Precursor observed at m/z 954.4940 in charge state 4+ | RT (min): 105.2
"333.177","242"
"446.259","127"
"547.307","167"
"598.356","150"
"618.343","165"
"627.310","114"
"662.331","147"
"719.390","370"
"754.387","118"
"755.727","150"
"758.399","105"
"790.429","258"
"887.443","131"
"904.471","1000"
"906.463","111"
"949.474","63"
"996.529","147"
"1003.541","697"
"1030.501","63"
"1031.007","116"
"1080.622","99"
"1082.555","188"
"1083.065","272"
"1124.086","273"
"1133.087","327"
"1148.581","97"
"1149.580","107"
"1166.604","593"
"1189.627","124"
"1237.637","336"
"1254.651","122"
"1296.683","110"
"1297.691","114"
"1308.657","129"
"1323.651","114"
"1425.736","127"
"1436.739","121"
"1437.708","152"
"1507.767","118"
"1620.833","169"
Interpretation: VIAEGKPANNEEALALKTAAGDTLEAAYVNATATIGEK
Certainty: very high, 99%
Other possibilities: none
Modifications: none
Elemental formula: C165H272N44O59
Calculated monoisotopic mass: 3813.9636 Da
Backbone bonds with an ion: 18 of 37
From protein: Elongation factor Ts (tsf, Q8DS12)
Position in protein: 99-136
Precursor neutral mass: 3813.947 Da
Identified fragments:
- y_9, 904.471
- y_10, 1003.541
- y_11, 1166.604
- y_7, 719.390
- y_12, 1237.637
- b_23^2+, 1133.087
- b_23-H2O^2+, 1124.086
- b_22^2+ isotope, 1083.065
- y_8, 790.429
- y_3, 333.177
- b_22^2+, 1082.555
- y_5, 547.307
- y_6, 618.343
- y_14, 1437.708
- b_6, 598.356
- b_23^3+, 755.727
- b_20^2+, 996.529
- b_13^2+, 662.331
- y_9-NH3, 887.443
- y_4, 446.259
- b_24^2+, 1189.627
- b_14, 1436.739
- b_15^2+, 754.387
- b_15, 1507.767
- b_13, 1323.651
- y_11-NH3, 1149.580
- y_11-H2O, 1148.581

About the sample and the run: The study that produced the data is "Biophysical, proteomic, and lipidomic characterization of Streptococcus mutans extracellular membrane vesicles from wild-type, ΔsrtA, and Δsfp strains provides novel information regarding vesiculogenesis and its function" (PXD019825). The sample analysed here came from Streptococcus mutans serotype C. Sample details: material: cytoplasmic membrane; medium: Terleckyj defined medium; genotype: srtA deletion. Peptides were generated by digestion with trypsin. MS used: Q Exactive HF.